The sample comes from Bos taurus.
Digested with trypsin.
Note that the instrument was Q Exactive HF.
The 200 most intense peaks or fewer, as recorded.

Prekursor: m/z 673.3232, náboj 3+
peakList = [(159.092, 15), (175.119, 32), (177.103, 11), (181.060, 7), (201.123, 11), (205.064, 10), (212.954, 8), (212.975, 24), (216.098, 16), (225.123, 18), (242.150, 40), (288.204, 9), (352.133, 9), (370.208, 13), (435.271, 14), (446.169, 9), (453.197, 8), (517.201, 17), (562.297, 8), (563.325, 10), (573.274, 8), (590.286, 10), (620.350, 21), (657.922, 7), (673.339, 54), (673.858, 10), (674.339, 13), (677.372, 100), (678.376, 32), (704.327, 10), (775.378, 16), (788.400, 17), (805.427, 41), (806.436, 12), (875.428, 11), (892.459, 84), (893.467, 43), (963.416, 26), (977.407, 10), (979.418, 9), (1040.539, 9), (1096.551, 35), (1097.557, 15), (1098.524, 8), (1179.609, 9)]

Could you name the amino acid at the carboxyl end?
Arginine, i.e. R.

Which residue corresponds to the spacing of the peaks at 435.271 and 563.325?
Spacing 128.054 -> glutamine (Q), residue mass 128.059.

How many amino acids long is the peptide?
The peptide is 18 residues long.

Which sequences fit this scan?
LQQGYNAM(+15.99)GFSQGGQFLR (prob. 0.99)

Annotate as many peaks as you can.
y1 = 175.119, M(+15.99)G internal = 205.064, SQ internal = 216.098, b2-NH3 = 225.123, b2 = 242.150, y2 = 288.204, M(+15.99)GF internal = 352.133, b3 = 370.208, y3 = 435.271, a5 = 562.297, y4 = 563.325, b5-NH3 = 573.274, b5 = 590.286, y5 = 620.350, y6 = 677.372, y6 13C = 678.376, b6 = 704.327, b7 = 775.378, y7-NH3 = 788.400, y7 = 805.427, y7 13C = 806.436, y8-NH3 = 875.428, y8 = 892.459, y8 13C = 893.467, b9 = 979.418, y10 = 1096.551, y10 13C = 1097.557

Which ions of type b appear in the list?
b2, b3, b5, b6, b7 and b9.